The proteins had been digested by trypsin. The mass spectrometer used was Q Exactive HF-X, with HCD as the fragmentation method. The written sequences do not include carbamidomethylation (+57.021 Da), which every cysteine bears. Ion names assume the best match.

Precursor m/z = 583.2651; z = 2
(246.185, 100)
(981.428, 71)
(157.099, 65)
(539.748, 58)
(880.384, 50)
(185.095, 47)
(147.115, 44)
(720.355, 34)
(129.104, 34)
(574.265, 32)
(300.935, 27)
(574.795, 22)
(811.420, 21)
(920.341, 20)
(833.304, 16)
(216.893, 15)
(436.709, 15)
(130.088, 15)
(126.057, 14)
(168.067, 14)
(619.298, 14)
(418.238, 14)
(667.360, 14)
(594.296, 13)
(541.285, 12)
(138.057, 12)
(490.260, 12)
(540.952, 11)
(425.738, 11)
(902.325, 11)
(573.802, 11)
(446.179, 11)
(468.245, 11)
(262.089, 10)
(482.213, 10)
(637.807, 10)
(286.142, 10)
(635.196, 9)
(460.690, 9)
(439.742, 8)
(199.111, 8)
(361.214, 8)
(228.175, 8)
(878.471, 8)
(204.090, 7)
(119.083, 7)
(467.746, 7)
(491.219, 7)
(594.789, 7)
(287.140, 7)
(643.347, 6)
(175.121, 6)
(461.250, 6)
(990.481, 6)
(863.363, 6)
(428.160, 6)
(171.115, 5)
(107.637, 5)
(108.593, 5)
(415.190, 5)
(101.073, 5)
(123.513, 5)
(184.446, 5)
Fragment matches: 147.115 = y(1) | 246.185 = y(2) | 361.214 = y(3) | 490.260 = y(4) | 619.298 = y(5) | 720.355 = y(6) | 880.384 = y(7) | 981.428 = y(8) | 491.219 = y(8)(2+) | 539.748 = y(9)(2+) | 185.095 = b(2) | 286.142 = b(3) | 446.179 = b(4) | 920.341 = b(8) | 129.104 = y(1)-H2O | 130.088 = y(1)-NH3 | 228.175 = y(2)-H2O | 863.363 = y(7)-NH3 | 482.213 = y(8)-H2O(2+) | 428.160 = b(4)-H2O | 902.325 = b(8)-H2O | 157.099 = a(2) | 574.265 = p-H2O(2+) | 171.115 = int. PT-CO | 199.111 = int. PT | 262.089 = int. TC
Call: SPTCTEEDVK (confidence 99%)
Elemental formula: C46H76N12O21S; Calculated mass: 1164.4969 Da; Cleavages seen: 9 of 9; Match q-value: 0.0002; Neutral mass: 1164.516 Da; Residues whose order the peaks leave open: none